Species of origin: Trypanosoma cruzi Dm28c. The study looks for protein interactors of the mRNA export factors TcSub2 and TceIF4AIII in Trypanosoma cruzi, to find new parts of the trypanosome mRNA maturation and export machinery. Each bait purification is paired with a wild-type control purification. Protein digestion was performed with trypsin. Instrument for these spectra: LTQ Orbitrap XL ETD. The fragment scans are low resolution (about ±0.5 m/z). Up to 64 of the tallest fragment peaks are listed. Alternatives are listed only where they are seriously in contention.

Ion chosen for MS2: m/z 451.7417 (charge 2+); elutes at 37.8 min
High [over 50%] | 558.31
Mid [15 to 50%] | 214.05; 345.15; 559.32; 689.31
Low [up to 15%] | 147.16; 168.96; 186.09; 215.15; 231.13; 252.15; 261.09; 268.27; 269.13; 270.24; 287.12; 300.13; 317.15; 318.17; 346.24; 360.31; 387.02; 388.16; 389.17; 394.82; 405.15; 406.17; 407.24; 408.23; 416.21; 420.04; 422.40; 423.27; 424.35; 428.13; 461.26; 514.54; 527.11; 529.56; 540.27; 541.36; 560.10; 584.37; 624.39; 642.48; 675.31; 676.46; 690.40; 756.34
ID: GGVMPSLNK (almost certain)
Mods: none; Precursor error: -0.3 ppm; Bonds covered: 4 of 8; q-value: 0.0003; Measured neutral mass: 901.469 Da
Annotation: 186.09 = a3, 214.05 = b3, 231.13 = y4^2, 317.15 = a4, 345.15 = b4, 394.82 = y7^2, 541.36 = y5-17, 558.31 = y5, 559.32 = y5+i, 689.31 = y6, 690.40 = y6+i